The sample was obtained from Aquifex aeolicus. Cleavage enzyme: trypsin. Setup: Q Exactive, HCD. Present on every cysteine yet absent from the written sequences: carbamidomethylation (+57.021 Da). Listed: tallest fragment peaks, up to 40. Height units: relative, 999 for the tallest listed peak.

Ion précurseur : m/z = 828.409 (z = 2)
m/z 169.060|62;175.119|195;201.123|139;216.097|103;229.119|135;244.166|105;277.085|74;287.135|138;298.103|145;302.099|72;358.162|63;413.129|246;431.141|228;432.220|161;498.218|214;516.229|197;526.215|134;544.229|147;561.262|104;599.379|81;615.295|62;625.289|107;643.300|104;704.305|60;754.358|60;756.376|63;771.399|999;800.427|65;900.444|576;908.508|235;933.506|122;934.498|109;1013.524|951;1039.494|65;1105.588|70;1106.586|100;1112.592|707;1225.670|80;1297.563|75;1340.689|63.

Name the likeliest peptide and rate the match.
- EGEDIVLEPIEGAER 0.99

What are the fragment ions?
{"175.12": "y1", "432.22": "y4", "561.26": "y5", "771.40": "y7", "900.44": "y8", "1013.52": "y9", "1112.59": "y10", "1225.67": "y11", "431.14": "b4", "544.23": "b5", "643.30": "b6", "756.38": "b7", "287.14": "y2-NH3", "169.06": "b2-H2O", "298.10": "b3-H2O", "413.13": "b4-H2O", "526.22": "b5-H2O", "625.29": "b6-H2O", "516.23": "a5", "615.30": "a6", "201.12": "int DI-CO", "229.12": "int DI", "302.10": "int GED", "358.16": "int EDI"}

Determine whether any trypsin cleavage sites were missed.
There are none.